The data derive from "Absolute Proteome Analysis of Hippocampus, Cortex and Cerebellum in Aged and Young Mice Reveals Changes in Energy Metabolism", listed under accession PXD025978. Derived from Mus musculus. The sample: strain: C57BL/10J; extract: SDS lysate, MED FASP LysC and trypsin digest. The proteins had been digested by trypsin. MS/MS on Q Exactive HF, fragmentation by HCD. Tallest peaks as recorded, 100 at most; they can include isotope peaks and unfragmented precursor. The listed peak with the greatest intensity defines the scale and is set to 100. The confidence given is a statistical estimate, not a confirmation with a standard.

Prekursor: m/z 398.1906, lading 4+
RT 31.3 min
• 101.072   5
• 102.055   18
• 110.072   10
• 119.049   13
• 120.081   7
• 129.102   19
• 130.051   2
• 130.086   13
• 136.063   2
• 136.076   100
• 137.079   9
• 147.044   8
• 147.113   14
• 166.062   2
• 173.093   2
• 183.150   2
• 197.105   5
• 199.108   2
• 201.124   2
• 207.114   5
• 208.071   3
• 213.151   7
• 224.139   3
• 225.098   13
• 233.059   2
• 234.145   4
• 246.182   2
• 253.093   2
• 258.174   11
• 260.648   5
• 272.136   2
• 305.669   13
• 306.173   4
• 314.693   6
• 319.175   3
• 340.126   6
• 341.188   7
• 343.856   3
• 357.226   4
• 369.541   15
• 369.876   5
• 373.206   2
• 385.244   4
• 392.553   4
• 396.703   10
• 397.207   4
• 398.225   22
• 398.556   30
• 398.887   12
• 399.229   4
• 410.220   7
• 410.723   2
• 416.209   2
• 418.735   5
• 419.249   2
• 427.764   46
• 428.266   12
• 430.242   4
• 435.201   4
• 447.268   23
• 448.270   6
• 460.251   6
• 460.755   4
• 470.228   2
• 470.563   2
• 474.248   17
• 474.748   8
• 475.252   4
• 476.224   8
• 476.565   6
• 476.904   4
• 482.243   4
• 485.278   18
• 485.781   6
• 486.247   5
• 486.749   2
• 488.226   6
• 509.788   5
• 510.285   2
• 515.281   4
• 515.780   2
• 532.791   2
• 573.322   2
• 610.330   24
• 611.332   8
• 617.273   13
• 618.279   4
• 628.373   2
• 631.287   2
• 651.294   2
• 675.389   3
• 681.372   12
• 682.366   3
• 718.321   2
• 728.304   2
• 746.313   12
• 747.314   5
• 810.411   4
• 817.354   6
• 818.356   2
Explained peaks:
m/z 147.11: y1
m/z 234.15: y2
m/z 447.27: y4
m/z 224.14: y4++
m/z 610.33: y5
m/z 305.67: y5++
m/z 681.37: y6
m/z 341.19: y6++
m/z 810.41: y7
m/z 470.23: y8++
m/z 476.22: y12+++
m/z 435.20: b3
m/z 651.29: b5
m/z 129.10: y1-H2O
m/z 130.09: y1-NH3
m/z 430.24: y4-NH3
m/z 488.23: internal DRIC
m/z 102.06: E immonium
m/z 136.08: Y immonium
m/z 137.08: Y immonium isotope
m/z 306.17: y5++ isotope
m/z 448.27: y4 isotope
m/z 611.33: y5 isotope
Candidates: {"YDRICEEAYGRSK": "high, 99%"}
Modifications: none; Precursor error: +1.8 ppm; Matched intensity: 39%; Bonds covered: 9 of 12; Protein match: 2-oxoglutarate dehydrogenase-like, mitochondrial (Ogdhl, E9Q7L0); Protein positions: 568-580; Protein's organism: Mus musculus; Observed mass: 1588.733 Da; Order taken from the database: D2-R3, I4-C5, G10-R11